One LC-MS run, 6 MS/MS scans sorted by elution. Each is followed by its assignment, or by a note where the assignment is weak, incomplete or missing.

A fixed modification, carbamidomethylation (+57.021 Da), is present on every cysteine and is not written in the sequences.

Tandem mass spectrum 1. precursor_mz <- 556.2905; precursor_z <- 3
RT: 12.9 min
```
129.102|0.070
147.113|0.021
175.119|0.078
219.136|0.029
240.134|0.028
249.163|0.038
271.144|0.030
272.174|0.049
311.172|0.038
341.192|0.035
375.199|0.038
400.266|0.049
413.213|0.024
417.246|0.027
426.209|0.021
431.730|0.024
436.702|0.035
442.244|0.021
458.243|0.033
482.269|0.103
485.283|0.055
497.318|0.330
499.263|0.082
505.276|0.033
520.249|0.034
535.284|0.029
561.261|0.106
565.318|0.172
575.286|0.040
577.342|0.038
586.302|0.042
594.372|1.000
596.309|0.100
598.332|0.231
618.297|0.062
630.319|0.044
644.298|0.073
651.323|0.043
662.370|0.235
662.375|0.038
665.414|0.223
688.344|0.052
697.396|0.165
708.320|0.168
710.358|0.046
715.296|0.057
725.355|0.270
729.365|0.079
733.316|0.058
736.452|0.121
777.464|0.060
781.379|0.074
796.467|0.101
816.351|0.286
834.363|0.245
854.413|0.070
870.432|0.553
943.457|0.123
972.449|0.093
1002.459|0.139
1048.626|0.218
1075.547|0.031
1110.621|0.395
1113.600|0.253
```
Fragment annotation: -
Hits: unidentified
Observed mass: 1665.850 Da

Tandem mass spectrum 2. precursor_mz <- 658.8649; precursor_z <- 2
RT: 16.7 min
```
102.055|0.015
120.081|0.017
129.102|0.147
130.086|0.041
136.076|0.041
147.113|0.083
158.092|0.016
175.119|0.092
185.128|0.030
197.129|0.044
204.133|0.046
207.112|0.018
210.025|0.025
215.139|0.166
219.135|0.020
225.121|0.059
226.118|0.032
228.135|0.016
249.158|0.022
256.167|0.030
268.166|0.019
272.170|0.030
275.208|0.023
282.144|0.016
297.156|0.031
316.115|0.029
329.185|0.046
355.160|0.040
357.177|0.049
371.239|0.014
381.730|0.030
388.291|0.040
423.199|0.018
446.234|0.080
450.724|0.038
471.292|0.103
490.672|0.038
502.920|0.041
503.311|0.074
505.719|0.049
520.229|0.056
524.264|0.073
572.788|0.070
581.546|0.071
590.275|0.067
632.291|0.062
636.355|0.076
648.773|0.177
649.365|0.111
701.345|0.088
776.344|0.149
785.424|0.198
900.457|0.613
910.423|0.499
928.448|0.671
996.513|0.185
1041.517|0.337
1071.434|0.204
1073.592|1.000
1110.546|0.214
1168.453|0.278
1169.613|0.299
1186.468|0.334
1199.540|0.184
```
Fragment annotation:
| m/z | ion |
|---|---|
| 102.055 | a1 |
| 129.102 | y1-18 |
| 130.086 | y1-17 |
| 147.113 | y1 |
| 215.139 | a2 |
| 225.121 | b2-18 |
| 275.208 | y2 |
| 282.144 | b3-18 |
| 388.291 | y3 |
| 910.423 | b8-18 |
| 1041.517 | b9 |
| 1073.592 | y9 |
| 1169.613 | b10 |
Hits:
- ELGDEIRDLKK picked at isotope +1, 99%
Cleavages seen: 4 of 10; Observed mass: 1315.715 Da (M+1 peak); Order taken from the database: E1-L2, G3-D8

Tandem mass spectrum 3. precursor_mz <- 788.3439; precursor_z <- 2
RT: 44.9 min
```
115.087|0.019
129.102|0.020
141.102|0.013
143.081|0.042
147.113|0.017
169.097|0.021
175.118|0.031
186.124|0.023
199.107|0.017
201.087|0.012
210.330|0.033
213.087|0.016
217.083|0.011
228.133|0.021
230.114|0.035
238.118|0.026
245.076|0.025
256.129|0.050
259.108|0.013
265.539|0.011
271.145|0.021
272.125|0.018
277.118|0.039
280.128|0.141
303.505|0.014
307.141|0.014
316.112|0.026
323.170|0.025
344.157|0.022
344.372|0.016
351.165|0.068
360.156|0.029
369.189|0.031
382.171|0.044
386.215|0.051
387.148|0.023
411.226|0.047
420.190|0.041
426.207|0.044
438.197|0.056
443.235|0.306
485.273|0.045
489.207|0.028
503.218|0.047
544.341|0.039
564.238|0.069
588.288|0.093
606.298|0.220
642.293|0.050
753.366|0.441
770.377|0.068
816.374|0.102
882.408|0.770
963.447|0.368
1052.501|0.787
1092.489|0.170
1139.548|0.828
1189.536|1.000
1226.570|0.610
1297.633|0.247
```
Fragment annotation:
| m/z | ion |
|---|---|
| 115.087 | a2 |
| 129.102 | y1-18 |
| 143.081 | b2 |
| 147.113 | y1 |
| 272.125 | b3 |
| 316.112 | int. AED |
| 387.148 | b4 |
| 411.226 | y3 |
| 816.374 | y6 |
| 963.447 | y7 |
| 1092.489 | y8 |
| 1189.536 | y9 |
Hits:
- AAEDPEFET[+27.9949]FYTK, 85%
Cleavages seen: 8 of 12; Observed mass: 1574.673 Da; Order taken from the database: E8-F10, Y11-T12

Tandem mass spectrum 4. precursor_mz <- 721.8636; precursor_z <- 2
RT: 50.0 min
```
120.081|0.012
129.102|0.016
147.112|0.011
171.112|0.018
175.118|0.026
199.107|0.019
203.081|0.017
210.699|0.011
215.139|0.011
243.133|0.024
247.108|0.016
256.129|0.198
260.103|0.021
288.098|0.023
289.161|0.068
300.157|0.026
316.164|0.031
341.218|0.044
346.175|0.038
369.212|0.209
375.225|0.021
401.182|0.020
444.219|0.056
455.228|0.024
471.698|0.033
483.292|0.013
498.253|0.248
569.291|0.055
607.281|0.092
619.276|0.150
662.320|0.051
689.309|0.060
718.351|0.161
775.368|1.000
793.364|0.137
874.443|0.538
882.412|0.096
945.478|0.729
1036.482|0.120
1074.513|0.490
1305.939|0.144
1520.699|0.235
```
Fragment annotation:
| m/z | ion |
|---|---|
| 171.112 | a2 |
| 175.118 | y1 |
| 199.107 | b2 |
| 215.139 | int. LE-28 |
| 243.133 | int. LE |
| 256.129 | b3 |
| 289.161 | y2 |
| 300.157 | int. GLE |
| 341.218 | a4 |
| 369.212 | b4 |
| 498.253 | b5 |
| 569.291 | b6 |
| 619.276 | y5 |
| 718.351 | y6 |
| 775.368 | y7 |
| 874.443 | y8 |
| 945.478 | y9 |
| 1074.513 | y10 |
Hits:
- [+27.9949]-GLGLEAVGVNTDNR, 90%
Cleavages seen: 10 of 13; Observed mass: 1441.713 Da; Order taken from the database: G1-L2, N10-D12

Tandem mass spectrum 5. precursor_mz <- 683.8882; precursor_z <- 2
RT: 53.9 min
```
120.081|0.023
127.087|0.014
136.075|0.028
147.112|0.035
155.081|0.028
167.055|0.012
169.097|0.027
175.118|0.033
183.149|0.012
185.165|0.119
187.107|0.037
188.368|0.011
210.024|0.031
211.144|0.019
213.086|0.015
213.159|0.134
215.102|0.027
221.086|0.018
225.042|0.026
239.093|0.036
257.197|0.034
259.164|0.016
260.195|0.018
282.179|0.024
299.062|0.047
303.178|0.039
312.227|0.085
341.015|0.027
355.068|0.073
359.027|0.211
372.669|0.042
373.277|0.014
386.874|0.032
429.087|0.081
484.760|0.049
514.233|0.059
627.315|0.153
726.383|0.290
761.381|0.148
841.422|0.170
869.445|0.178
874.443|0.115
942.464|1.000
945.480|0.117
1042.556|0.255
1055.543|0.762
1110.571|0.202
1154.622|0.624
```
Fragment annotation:
| m/z | ion |
|---|---|
| 175.118 | y1 |
| 185.165 | a2 |
| 187.107 | int. DV-28 |
| 213.159 | b2 |
| 215.102 | int. DV |
| 312.227 | b3 |
| 514.233 | y4 |
| 627.315 | y5 |
| 726.383 | y6 |
| 841.422 | y7 |
| 942.464 | y8 |
| 1055.543 | y9 |
| 1154.622 | y10 |
Hits:
- LVVITDVID[-18.0106]QNR, 85%
Cleavages seen: 8 of 11; Observed mass: 1365.762 Da; Order taken from the database: L1-V2, D9-N11

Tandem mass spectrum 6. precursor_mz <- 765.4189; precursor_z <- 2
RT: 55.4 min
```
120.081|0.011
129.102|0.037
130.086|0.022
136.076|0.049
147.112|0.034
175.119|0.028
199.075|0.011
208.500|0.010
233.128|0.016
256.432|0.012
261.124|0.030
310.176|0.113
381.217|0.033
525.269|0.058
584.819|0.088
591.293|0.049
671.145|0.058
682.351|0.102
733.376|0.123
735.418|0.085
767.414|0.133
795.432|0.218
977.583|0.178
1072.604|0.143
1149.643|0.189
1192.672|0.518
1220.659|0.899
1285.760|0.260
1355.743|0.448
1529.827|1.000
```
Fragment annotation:
| m/z | ion |
|---|---|
| 129.102 | y1-18 |
| 130.086 | y1-17 |
| 136.076 | imm. Y |
| 147.112 | y1 |
| 310.176 | y2 |
| 381.217 | y3 |
| 525.269 | y5 |
| 682.351 | b6 |
| 735.418 | y7 |
| 795.432 | b7 |
| 1149.643 | b11 |
| 1192.672 | a12 |
| 1220.659 | b12 |
| 1285.760 | y12 |
| 1529.827 | prec |
Hits:
- [+27.9949]-TDAPLRLPISGAYK, 80%
Observed mass: 1528.823 Da

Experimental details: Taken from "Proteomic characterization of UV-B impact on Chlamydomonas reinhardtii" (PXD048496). Derived from Chlamydomonas reinhardtii. Cells disrupted with glass beads; membrane-enriched pellet solubilized in SDS/Laemmli, stacked in NuPAGE gel, in-gel trypsin digestion; nanoLC-MS/MS on a C18 column with 120-min gradient, Q Exactive HF, label-free. The sample: material: cells, membrane-enriched pellet; treatment: UV-B; time: 16 h; medium: High Salt Medium. Cleaved with trypsin. The measurements were made on Q Exactive HF.